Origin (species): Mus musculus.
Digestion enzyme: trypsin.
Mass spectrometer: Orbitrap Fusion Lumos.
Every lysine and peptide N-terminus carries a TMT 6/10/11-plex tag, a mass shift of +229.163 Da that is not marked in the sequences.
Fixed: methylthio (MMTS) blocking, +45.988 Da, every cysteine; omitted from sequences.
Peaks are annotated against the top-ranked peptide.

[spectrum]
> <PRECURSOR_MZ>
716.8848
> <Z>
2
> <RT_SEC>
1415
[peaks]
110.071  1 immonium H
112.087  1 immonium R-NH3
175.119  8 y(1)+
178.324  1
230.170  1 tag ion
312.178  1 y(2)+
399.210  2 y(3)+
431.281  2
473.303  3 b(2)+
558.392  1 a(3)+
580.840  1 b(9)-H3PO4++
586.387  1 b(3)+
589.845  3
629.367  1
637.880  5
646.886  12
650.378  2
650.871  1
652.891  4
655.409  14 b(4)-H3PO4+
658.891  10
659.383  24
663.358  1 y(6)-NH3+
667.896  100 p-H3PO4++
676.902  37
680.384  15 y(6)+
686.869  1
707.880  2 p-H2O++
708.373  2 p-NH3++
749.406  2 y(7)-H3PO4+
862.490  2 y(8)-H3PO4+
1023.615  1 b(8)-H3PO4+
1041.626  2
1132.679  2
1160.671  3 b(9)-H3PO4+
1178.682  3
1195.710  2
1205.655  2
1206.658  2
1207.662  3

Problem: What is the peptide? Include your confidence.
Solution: SRLS(ph)PALSHR, 0.99

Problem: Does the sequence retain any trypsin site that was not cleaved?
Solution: After R2; 1 in total.